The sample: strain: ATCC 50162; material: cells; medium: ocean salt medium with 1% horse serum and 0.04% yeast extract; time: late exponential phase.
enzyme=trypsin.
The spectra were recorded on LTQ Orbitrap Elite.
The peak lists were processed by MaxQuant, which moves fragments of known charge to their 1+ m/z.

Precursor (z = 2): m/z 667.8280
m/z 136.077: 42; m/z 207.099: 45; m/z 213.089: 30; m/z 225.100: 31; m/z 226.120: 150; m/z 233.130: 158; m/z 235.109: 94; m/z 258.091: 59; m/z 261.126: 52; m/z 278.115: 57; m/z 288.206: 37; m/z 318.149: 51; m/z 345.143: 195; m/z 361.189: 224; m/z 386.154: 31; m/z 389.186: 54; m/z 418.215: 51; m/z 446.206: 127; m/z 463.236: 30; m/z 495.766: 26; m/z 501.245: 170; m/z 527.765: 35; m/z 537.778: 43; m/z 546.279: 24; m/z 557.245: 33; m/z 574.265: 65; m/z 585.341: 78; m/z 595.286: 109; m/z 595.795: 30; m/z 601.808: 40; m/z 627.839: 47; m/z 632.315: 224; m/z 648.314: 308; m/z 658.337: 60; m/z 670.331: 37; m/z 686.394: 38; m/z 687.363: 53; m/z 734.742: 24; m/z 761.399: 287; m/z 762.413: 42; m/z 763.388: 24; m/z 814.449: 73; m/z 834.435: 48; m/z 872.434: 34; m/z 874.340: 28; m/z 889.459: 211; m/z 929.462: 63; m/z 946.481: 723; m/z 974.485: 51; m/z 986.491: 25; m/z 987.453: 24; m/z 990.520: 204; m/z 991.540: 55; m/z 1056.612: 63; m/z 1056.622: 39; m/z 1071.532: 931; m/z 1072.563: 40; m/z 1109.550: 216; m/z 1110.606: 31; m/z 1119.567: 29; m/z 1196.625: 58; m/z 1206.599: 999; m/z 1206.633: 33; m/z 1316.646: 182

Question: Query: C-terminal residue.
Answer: N = asparagine.

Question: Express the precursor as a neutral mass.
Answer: The m/z less the proton mass (1.00728), all multiplied by 2, is 1333.641 Da.

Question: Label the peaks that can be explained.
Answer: imm. Y at 136.077 | PD internal at 213.089 | b3 at 226.120 | PY-28 internal at 233.130 | PY internal at 261.126 | GPY internal at 318.149 | y3 at 345.143 | a4 at 361.189 | b4 at 389.186 | b5 at 446.206 | b9^2 at 495.766 | y4 at 501.245 | b6-17 at 557.245 | b6 at 574.265 | y10-17^2 at 595.286 | b11^2 at 601.808 | y11^2 at 632.315 | y5 at 648.314 | y6 at 761.399 | y7-17 at 872.434 | y7 at 889.459 | y8-17 at 929.462 | y8 at 946.481 | b9 at 990.520 | y9 at 1109.550 | y10 at 1206.599

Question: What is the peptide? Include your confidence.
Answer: {"AGPYGQIFRPDN": "high"}

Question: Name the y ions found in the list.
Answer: y3, y4, y5, y6, y7, y8, y9, y10 and y11.